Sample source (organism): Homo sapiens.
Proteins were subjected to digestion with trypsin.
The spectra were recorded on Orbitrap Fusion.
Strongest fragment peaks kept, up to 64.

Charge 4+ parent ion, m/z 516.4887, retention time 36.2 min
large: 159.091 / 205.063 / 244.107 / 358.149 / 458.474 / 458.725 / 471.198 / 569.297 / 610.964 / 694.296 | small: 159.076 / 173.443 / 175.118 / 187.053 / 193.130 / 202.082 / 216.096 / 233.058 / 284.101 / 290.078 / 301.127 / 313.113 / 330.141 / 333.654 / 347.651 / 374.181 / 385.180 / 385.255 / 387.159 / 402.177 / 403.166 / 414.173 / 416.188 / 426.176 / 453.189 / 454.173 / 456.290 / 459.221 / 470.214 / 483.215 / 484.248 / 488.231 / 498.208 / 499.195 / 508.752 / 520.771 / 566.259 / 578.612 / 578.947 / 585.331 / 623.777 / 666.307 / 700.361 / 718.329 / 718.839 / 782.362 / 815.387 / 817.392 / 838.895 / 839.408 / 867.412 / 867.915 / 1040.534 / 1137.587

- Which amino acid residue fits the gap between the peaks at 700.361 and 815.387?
  The distance between the peaks is 115.026, which fits the residue mass of aspartate (D), 115.027.

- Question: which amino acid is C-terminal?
  R, arginine.

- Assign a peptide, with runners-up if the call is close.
  #1 C(+58.01)APGLQC(+58.01)HPPKDDEAPLR - 0.99

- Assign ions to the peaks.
    610.964 y16+++
  205.063 a2
  569.297 y10++
  458.474 y16++++
  458.725 y16++++ isotope
  694.296 PGLQC(+58.01)H internal
  385.255 y3
  867.915 y15++ isotope
  578.947 y15+++ isotope
  233.058 b2
  578.612 y15+++
  867.412 y15++
  456.290 y4
  815.387 y7
  585.331 y5
  520.771 y9++
  403.166 LQC(+58.01) internal
  1040.534 y9
  1137.587 y10
  700.361 y6
  782.362 y13++
  175.118 y1
  193.130 y3++
  718.329 y12++
  838.895 y14++